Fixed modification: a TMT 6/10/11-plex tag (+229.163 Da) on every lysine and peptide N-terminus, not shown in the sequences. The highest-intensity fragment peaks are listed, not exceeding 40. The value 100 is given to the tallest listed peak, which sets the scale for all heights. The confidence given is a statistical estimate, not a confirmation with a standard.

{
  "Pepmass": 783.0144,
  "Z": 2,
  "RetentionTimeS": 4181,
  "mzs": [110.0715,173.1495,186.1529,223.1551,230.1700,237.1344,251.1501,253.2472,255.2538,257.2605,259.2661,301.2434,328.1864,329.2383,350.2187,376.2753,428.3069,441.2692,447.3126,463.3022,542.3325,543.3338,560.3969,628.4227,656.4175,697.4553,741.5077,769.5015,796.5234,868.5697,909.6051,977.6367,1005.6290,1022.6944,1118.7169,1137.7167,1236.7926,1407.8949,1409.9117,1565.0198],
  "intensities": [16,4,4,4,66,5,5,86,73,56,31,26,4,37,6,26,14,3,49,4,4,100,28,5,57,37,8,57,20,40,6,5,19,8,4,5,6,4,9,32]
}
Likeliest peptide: VVDLIVHIAK - firm
Modified residues: only the fixed ones | Molecular formula: C68[13C]8H131N15[15N]2O17 | Calculated mass: 1564.0118 Da | Matched intensity: 72% | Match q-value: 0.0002
What each peak is: y1 376.28, y2 447.31, y3 560.40, y4 697.46, y5 796.52, y6 909.61, y7 1022.69, y8 1137.72, y9 1236.79, b1 329.24, b2 428.31, b3 543.33, b4 656.42, b5 769.50, b6 868.57, b7 1005.63, b8 1118.72, a1 301.24, a4 628.42, a5 741.51, a7 977.64, precursor 1565.02, internal-HI-CO 223.16, internal-VH 237.13, internal-HI 251.15, internal-VDL 328.19, internal-IVH 350.22, internal-VDLI 441.27, internal-LIVH 463.30, immonium H 110.07, tag ion 230.17

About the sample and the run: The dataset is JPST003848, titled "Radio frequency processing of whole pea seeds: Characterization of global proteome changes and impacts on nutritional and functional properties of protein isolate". Sample: Lathyrus oleraceus subsp. oleraceus. Sample conditions: material: seed protein isolate. The enzyme used for digestion was trypsin. MS/MS acquired on Q Exactive.